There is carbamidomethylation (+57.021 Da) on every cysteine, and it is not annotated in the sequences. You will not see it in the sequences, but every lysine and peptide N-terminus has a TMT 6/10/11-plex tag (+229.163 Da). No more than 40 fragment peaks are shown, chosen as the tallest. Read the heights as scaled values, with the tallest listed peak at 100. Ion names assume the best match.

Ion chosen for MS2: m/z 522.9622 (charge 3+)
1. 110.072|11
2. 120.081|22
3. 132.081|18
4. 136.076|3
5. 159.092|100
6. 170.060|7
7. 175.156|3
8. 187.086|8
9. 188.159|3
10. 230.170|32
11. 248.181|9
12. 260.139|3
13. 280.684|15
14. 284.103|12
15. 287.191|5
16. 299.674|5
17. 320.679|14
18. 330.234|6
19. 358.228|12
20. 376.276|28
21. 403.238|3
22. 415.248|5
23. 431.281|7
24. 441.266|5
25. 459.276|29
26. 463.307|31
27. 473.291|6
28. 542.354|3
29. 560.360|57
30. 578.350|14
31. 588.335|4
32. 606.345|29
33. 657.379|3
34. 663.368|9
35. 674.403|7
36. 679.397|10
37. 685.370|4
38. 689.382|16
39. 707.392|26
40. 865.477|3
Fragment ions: 376.276 is y1+ +K | 463.307 is y2+ +S | 560.360 is y3+ +P | 280.684 is y3++ | 674.403 is y4+ +N | 287.191 is b1+ +G | 358.228 is b2+ +A | 459.276 is b3+ +T | 606.345 is b4+ +F | 707.392 is b5+ +T | 542.354 is y3-H2O+ | 657.379 is y4-NH3+ | 441.266 is b3-H2O+ | 588.335 is b4-H2O+ | 689.382 is b5-H2O+ | 330.234 is a2+ | 431.281 is a3+ | 578.350 is a4+ | 679.397 is a5+ | 120.081 is imm(F) | 159.092 is imm(W) | 230.170 is cleaved tag
Candidate: GATFTWNPSK 99%
Modified residues: only the fixed ones | Intensity explained: 79% | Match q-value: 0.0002 | Order taken from the database: none

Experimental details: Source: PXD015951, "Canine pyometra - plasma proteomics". Organism: Canis lupus familiaris. Sample conditions: material: blood plasma. Protein digestion was performed with trypsin. Mass spectrometer used: Q Exactive Plus.